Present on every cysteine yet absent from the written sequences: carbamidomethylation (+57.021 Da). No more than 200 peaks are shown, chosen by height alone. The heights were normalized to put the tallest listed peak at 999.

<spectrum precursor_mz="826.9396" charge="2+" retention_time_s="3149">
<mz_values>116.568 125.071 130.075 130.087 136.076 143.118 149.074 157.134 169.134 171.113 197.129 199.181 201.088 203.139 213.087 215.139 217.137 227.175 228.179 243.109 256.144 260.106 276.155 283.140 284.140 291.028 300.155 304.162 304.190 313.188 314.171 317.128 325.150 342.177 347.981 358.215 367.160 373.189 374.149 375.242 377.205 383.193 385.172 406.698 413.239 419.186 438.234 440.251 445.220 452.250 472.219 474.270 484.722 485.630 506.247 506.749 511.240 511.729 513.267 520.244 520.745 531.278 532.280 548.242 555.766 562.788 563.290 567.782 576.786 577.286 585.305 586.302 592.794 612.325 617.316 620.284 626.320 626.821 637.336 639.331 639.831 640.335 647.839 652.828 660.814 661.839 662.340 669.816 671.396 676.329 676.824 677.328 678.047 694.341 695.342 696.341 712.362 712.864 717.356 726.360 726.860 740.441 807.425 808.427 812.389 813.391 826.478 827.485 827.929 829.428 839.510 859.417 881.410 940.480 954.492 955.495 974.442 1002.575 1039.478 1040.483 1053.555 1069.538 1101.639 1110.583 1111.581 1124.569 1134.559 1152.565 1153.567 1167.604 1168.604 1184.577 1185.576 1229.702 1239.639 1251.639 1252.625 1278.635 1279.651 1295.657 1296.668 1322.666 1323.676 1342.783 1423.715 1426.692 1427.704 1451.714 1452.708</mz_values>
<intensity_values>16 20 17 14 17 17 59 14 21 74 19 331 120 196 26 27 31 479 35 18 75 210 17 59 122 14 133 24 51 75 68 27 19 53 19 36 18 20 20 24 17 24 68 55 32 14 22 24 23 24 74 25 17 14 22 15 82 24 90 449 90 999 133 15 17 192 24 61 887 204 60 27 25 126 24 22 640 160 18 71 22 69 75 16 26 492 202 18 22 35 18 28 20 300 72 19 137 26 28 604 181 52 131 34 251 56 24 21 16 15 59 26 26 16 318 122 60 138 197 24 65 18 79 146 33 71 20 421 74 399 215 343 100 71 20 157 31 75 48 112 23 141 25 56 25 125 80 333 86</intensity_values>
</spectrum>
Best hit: ILMQGGVFLYPGTEK [99%]
Mods: none
Formula: C77H121N17O21S
Calculated monoisotopic mass: 1651.8644 Da
Matched intensity: 32%
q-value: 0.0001
Organism: Synechocystis sp.
Observed mass: 1651.865 Da
Stretches of unproven order: P11-G12, E14-K15
Fragment annotation: y1-NH3 = 130.09 | imm. Y = 136.08 | a2 = 199.18 | b2 = 227.18 | b2 isotope = 228.18 | int(QGG) = 243.11 | y2 = 276.16 | int(MQG) = 317.13 | int(QGGV) = 342.18 | b3 = 358.22 | int(LMQ) = 373.19 | int(MQGG) = 374.15 | y3 = 377.21 | int(PGTE) = 385.17 | y5-H2O = 513.27 | y5 = 531.28 | y5 isotope = 532.28 | y12-H2O 2+ = 639.33 | y12-H2O 2+ isotope = 639.83 | y6-H2O = 676.33 | y6-H2O isotope = 677.33 | y6 = 694.34 | y6 isotope = 695.34 | y6 2nd isotope = 696.34 | y7 = 807.43 | y7 isotope = 808.43 | b8-NH3 = 829.43 | y8 = 954.49 | y8 isotope = 955.50 | y9 = 1053.56 | y10 = 1110.58 | y10 isotope = 1111.58 | y11 = 1167.60 | y11 isotope = 1168.60 | y12-NH3 = 1278.64 | y12 = 1295.66 | y12 isotope = 1296.67 | y13 = 1426.69 | y13 isotope = 1427.70

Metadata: Material from Synechocystis sp. PCC 6803 substr. GT-I was analysed. The sample was digested using trypsin. The spectra come from Q Exactive HF, and fragmentation was by HCD.